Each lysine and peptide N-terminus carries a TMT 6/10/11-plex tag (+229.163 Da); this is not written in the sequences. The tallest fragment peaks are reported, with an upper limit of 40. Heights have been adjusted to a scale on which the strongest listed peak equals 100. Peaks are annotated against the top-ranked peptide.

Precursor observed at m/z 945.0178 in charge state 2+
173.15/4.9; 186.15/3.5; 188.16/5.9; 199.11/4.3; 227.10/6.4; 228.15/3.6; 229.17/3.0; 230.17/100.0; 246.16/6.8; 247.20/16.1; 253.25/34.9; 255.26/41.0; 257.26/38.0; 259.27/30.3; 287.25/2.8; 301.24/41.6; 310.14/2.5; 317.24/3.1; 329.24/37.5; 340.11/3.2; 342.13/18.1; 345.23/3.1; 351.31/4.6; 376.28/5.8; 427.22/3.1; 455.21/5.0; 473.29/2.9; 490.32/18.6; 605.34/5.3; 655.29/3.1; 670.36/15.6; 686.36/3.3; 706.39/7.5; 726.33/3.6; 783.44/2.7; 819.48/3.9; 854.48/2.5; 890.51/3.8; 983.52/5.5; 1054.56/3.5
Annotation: nothing assigned
ID: no peptide assigned
Precursor neutral mass: 1888.021 Da

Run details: Species sampled: Lathyrus oleraceus subsp. oleraceus. Sample details: material: seed protein isolate. Enzyme: trypsin. The instrument in this experiment was Q Exactive.